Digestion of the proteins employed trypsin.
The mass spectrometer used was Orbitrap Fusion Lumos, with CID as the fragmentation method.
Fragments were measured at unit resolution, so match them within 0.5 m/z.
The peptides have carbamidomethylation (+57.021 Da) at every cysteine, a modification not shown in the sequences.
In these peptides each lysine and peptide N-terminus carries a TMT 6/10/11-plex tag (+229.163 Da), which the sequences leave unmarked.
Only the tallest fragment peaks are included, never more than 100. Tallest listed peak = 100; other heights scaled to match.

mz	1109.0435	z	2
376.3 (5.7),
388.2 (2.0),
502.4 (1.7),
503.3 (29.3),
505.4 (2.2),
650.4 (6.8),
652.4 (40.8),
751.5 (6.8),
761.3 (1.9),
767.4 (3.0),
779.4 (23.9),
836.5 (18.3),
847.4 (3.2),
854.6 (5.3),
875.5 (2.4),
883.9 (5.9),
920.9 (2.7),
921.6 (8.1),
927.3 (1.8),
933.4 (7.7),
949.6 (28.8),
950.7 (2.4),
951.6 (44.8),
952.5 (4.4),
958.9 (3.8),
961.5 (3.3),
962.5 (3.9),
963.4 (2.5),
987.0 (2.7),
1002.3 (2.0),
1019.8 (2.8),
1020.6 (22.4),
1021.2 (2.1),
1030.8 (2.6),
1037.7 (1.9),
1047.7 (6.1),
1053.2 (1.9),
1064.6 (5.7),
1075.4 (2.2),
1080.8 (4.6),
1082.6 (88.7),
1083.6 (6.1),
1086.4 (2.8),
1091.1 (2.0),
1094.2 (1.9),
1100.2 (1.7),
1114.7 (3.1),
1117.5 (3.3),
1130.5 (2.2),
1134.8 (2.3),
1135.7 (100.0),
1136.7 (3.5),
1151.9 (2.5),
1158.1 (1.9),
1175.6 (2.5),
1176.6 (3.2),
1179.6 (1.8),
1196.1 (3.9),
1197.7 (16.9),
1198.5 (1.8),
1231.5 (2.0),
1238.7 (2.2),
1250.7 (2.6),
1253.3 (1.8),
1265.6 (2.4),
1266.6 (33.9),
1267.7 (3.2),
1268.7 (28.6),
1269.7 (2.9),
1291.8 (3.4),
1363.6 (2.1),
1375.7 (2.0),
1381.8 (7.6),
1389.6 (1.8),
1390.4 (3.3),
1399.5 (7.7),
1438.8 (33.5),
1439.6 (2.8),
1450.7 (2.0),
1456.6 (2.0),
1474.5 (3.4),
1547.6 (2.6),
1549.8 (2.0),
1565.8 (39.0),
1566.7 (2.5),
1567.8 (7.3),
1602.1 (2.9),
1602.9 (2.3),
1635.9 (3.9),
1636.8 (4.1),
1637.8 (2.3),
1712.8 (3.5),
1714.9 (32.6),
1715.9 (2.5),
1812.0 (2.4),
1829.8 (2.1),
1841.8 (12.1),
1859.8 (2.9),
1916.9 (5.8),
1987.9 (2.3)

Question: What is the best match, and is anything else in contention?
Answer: ASDFEGIADMPSDFEK (very high, 99%)

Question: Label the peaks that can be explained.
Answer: 376.3 (y_1 +K), 505.4 (y_2 +E), 652.4 (y_3 +F), 767.4 (y_4 +D), 854.6 (y_5 +S), 951.6 (y_6 +P), 1082.6 (y_7 +M), 1197.7 (y_8 +D), 1268.7 (y_9 +A), 1381.8 (y_10 +I), 1438.8 (y_11 +G), 1567.8 (y_12 +E), 1714.9 (y_13 +F), 1829.8 (y_14 +D), 1916.9 (y_15 +S), 503.3 (b_3 +ASD), 650.4 (b_4 +F), 779.4 (b_5 +E), 836.5 (b_6 +G), 949.6 (b_7 +I), 1020.6 (b_8 +A), 1135.7 (b_9 +D), 1266.6 (b_10 +M), 1363.6 (b_11 +P), 1450.7 (b_12 +S), 1565.8 (b_13 +D), 1712.8 (b_14 +F), 1841.8 (b_15 +E), 1064.6 (y_7-H2O), 1179.6 (y_8-H2O), 1250.7 (y_9-H2O), 1549.8 (y_12-H2O), 1812.0 (y_14-H2O), 1117.5 (b_9-H2O), 751.5 (a_5), 921.6 (a_7), 1238.7 (a_10), 950.7 (b_7 isotope), 952.5 (y_6 isotope), 1083.6 (y_7 isotope), 1136.7 (b_9 isotope), 1198.5 (y_8 isotope), 1267.7 (b_10 isotope), 1269.7 (y_9 isotope), 1566.7 (b_13 isotope), 1715.9 (y_13 isotope)

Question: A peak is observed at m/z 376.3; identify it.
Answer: m/z 376.3 is assigned as y_1, that is, the last residue (K), charge 1+.

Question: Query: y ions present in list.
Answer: y1, y2, y3, y4, y5, y6, y7, y8, y9, y10, y11, y12, y13, y14 and y15.